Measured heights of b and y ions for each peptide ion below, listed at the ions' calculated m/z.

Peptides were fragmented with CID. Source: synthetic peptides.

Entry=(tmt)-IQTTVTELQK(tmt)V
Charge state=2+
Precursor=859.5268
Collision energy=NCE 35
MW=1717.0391
m/z | rel. int. | assignment
1375.799 | 34 | y(10)
1247.741 | 25 | y(9)
1243.710 | 13 | b(9)
1146.693 | 21 | y(8)
1115.651 | 16 | b(8)
1045.646 | 20 | y(7)
1002.567 | 27 | b(7)
946.577 | 43 | y(6)
873.524 | 9 | b(6)
845.529 | 12 | y(5)
800.987 | 100 | b(10)²⁺
772.477 | 27 | b(5)
716.487 | 32 | y(4)
673.408 | 22 | b(4)
603.403 | 14 | y(3)
572.361 | 24 | b(3)
475.344 | 19 | y(2)
471.313 | 24 | b(2)
343.254 | 20 | b(1)
//

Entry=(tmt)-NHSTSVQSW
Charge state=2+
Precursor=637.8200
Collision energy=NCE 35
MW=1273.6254
m/z | rel. int. | assignment
1070.543 | 2 | b(8)
983.511 | 16 | b(7)
855.452 | 27 | b(6)
756.384 | 2 | b(5)
669.352 | 3 | b(4)
606.288 | 30 | y(5)
535.775 | 95 | b(8)²⁺
519.256 | 8 | y(4)
492.259 | 100 | b(7)²⁺
466.217 | 3 | y(8)²⁺
428.230 | 11 | b(6)²⁺
420.188 | 11 | y(3)
378.696 | 2 | b(5)²⁺
292.129 | 14 | y(2)
205.097 | 5 | y(1)
//

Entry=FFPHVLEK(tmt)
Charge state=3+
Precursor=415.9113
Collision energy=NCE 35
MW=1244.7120
m/z | rel. int. | assignment
618.402 | 1 | y(3)
549.829 | 3 | y(7)²⁺
505.318 | 3 | y(2)
476.295 | 100 | y(6)²⁺
376.276 | 3 | y(1)
371.208 | 2 | b(6)²⁺
295.144 | 15 | b(2)
//

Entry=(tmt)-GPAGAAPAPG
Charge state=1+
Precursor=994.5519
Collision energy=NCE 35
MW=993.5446
m/z | rel. int. | assignment
822.467 | 72 | b(8)
751.430 | 7 | b(7)
708.367 | 6 | y(9)
654.377 | 100 | b(6)
583.340 | 58 | b(5)
512.303 | 23 | b(4)
455.282 | 8 | b(3)
287.192 | 1 | b(1)
//

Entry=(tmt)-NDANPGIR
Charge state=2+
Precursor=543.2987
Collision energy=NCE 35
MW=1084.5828
m/z | rel. int. | assignment
911.478 | 22 | b(7)
798.394 | 20 | b(6)
742.384 | 10 | y(7)
741.373 | 1 | b(5)
644.320 | 55 | b(4)
627.357 | 100 | y(6)
556.320 | 2 | y(5)
530.277 | 7 | b(3)
459.240 | 98 | b(2)
442.277 | 21 | y(4)
345.224 | 3 | y(3)
344.213 | 9 | b(1)
288.203 | 2 | y(2)
175.119 | 13 | y(1)
//

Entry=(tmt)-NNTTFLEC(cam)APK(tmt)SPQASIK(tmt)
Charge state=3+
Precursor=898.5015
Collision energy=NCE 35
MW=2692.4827
m/z | rel. int. | assignment
1484.920 | 2 | y(10)
1413.883 | 15 | y(9)
1377.667 | 1 | b(10)
1316.830 | 3 | y(8)
1280.614 | 25 | b(9)
1209.577 | 14 | b(8)
1175.646 | 7 | y(17)²⁺
1159.614 | 7 | b(17)²⁺
1118.624 | 15 | y(16)²⁺
1103.072 | 18 | b(16)²⁺
1068.100 | 13 | y(15)²⁺
1059.556 | 10 | b(15)²⁺
1049.547 | 26 | b(7)
1024.038 | 22 | b(14)²⁺
1017.577 | 14 | y(14)²⁺
959.572 | 25 | y(7)
944.042 | 14 | y(13)²⁺
920.504 | 20 | b(6)
911.482 | 21 | b(12)²⁺
887.500 | 15 | y(12)²⁺
872.540 | 72 | y(6)
867.966 | 36 | b(11)²⁺
822.979 | 39 | y(11)²⁺
807.420 | 30 | b(5)
775.488 | 9 | y(5)
742.964 | 26 | y(10)²⁺
707.445 | 100 | y(9)²⁺
660.351 | 15 | b(4)
658.919 | 3 | y(8)²⁺
647.429 | 15 | y(4)
576.392 | 13 | y(3)
559.304 | 11 | b(3)
489.360 | 6 | y(2)
480.290 | 2 | y(7)²⁺
458.256 | 7 | b(2)
376.276 | 30 | y(1)
344.213 | 5 | b(1)
//

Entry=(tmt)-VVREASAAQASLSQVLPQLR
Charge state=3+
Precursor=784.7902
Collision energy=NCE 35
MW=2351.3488
m/z | rel. int. | assignment
1412.806 | 24 | b(12)
1410.806 | 6 | y(13)
1339.769 | 12 | y(12)
1212.690 | 18 | b(10)
1211.711 | 12 | y(11)
1141.653 | 12 | b(9)
1140.674 | 18 | y(10)
1089.626 | 12 | b(19)²⁺
1053.641 | 12 | y(9)
1033.084 | 12 | b(18)²⁺
1013.594 | 18 | b(8)
1012.566 | 12 | y(19)²⁺
969.055 | 6 | b(17)²⁺
963.032 | 12 | y(18)²⁺
942.557 | 18 | b(7)
940.557 | 59 | y(8)
920.528 | 100 | b(16)²⁺
884.981 | 6 | y(17)²⁺
871.520 | 18 | b(6)
863.986 | 65 | b(15)²⁺
853.525 | 29 | y(7)
814.452 | 47 | b(14)²⁺
750.423 | 100 | b(13)²⁺
741.425 | 41 | y(14)²⁺
725.467 | 53 | y(6)
713.451 | 35 | b(4)
706.907 | 82 | b(12)²⁺
705.907 | 6 | y(13)²⁺
670.388 | 18 | y(12)²⁺
650.365 | 88 | b(11)²⁺
626.398 | 59 | y(5)
606.849 | 41 | b(10)²⁺
584.408 | 6 | b(3)
571.330 | 47 | b(9)²⁺
570.840 | 12 | y(10)²⁺
513.314 | 94 | y(4)
507.301 | 6 | b(8)²⁺
471.782 | 12 | b(7)²⁺
//

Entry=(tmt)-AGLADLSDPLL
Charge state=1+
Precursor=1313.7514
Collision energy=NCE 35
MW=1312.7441
m/z | rel. int. | assignment
1182.657 | 15 | b(10)
1069.573 | 2 | b(9)
972.520 | 100 | b(8)
857.493 | 6 | b(7)
770.461 | 8 | b(6)
657.377 | 23 | b(5)
542.350 | 3 | b(4)
471.313 | 3 | b(3)
//

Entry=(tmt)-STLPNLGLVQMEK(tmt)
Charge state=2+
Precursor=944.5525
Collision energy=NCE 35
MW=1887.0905
m/z | rel. int. | assignment
1571.903 | 5 | y(12)
1512.829 | 4 | b(12)
1470.855 | 5 | y(11)
1357.771 | 100 | y(10)
1260.718 | 6 | y(9)
1252.746 | 11 | b(10)
1146.675 | 9 | y(8)
1124.688 | 20 | b(9)
1033.591 | 20 | y(7)
1025.619 | 11 | b(8)
976.570 | 2 | y(6)
912.535 | 67 | b(7)
863.486 | 41 | y(5)
855.514 | 10 | b(6)
764.417 | 20 | y(4)
742.430 | 13 | b(5)
735.931 | 6 | y(11)²⁺
636.359 | 19 | y(3)
628.387 | 5 | b(4)
573.841 | 4 | y(8)²⁺
531.334 | 20 | b(3)
505.318 | 8 | y(2)
418.250 | 18 | b(2)
376.276 | 15 | y(1)
317.202 | 7 | b(1)
//